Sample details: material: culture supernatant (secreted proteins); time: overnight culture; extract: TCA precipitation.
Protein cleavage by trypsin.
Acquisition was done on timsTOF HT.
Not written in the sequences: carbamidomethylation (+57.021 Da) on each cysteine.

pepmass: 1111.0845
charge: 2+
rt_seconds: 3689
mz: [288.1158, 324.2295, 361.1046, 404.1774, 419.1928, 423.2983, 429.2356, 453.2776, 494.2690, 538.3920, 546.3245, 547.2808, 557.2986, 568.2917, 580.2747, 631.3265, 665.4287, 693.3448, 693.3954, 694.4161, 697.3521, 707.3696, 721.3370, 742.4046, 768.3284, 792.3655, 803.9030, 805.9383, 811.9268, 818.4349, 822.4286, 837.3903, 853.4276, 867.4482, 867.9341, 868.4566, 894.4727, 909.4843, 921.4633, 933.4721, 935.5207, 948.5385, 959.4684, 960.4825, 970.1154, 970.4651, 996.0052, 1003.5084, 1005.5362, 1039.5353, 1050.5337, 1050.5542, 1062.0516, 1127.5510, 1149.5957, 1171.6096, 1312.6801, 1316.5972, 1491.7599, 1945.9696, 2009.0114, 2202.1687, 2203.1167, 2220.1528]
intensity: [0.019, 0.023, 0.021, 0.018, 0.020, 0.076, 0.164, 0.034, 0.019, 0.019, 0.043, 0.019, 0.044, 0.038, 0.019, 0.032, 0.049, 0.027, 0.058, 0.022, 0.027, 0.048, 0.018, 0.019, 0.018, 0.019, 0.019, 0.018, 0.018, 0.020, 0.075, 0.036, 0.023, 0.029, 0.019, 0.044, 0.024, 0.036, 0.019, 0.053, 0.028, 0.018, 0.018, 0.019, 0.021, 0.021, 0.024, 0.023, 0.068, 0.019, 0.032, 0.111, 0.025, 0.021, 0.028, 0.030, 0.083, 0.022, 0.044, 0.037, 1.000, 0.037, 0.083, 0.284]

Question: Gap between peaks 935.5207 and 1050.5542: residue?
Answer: Gap: 115.0335 | Match: aspartate (D) | Residue mass: 115.0269

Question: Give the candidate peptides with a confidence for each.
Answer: VIPIIEDEYVDIEFGTGALK [99%]

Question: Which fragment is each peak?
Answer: 546.32: y6; 693.40: y7 +F; 822.43: y8 +E; 935.52: y9 +I; 1050.55: y10 +D; 1149.60: y11 +V; 1312.68: y12 +Y; 2009.01: y18; 423.30: b4; 665.43: b6 +IE; 909.48: b8 +DE; 1171.61: b10 +YV; 996.01: y18-H2O 2+; 324.23: IPI internal

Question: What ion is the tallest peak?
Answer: m/z 2009.0114 is labelled y18, which refers to the last 18 residues (PIIEDEYVDIEFGTGALK), charge 1+.